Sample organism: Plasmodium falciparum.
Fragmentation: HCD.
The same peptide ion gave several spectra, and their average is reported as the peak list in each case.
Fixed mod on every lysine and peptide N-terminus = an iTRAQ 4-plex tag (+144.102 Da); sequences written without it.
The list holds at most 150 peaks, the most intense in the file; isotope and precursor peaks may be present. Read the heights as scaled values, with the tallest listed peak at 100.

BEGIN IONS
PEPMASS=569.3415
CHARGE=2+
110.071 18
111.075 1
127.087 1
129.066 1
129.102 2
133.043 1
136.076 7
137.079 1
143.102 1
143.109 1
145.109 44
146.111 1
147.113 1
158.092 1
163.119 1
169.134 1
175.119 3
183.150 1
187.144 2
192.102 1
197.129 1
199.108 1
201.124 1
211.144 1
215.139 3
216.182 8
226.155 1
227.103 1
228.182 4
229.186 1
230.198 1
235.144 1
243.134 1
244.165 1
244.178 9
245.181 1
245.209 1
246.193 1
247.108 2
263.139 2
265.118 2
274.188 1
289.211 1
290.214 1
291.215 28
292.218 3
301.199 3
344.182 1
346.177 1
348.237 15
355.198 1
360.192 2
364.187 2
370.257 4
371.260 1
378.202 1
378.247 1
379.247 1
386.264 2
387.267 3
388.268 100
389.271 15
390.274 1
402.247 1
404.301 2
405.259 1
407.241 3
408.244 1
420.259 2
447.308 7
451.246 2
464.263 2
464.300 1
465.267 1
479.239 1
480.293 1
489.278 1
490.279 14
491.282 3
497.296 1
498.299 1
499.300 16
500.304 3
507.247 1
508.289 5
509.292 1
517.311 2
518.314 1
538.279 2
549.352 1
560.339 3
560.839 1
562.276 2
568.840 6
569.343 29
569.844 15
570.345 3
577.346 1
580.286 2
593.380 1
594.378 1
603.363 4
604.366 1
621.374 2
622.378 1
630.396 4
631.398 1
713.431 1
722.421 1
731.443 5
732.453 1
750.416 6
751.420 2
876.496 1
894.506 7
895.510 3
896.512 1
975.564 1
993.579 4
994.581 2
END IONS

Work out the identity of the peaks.
291.215  y(1)
388.268  y(2)
517.311  y(3)
630.396  y(4)
731.443  y(5)
894.506  y(6)
244.178  b(1)
407.241  b(2)
508.289  b(3)
621.374  b(4)
750.416  b(5)
274.188  y(1)-NH3
370.257  y(2)-H2O
499.300  y(3)-H2O
713.431  y(5)-H2O
876.496  y(6)-H2O
490.279  b(3)-H2O
603.363  b(4)-H2O
216.182  a(1)
480.293  a(3)
593.380  a(4)
722.421  a(5)
560.339  precursor-H2O 2+
569.343  precursor 2+
187.144  int(TL-CO)
197.129  int(TL-H2O)
199.108  int(EP-CO)
215.139  int(TL)
227.103  int(EP)
243.134  int(LE)
247.108  int(YT-H2O)
265.118  int(YT)
344.182  int(TLE)
360.192  int(YTL-H2O)
378.202  int(YTL)
507.247  int(YTLE)
136.076  Y immonium
145.109  tag ion
137.079  Y immonium isotope
146.111  tag ion isotope
245.181  b(1) isotope
292.218  y(1) isotope
371.260  y(2)-H2O isotope
389.271  y(2) isotope
390.274  y(2) 2nd isotope
408.244  b(2) isotope
491.282  b(3)-H2O isotope
500.304  y(3)-H2O isotope
509.292  b(3) isotope
518.314  y(3) isotope
560.839  precursor-H2O 2+ isotope
569.844  precursor 2+ isotope
570.345  precursor 2+ 2nd isotope
604.366  b(4)-H2O isotope
622.378  b(4) isotope
631.398  y(4) isotope
732.453  y(5) isotope
751.420  b(5) isotope
895.510  y(6) isotope
896.512  y(6) 2nd isotope

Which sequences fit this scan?
VYTLEPK
Confidence: almost certain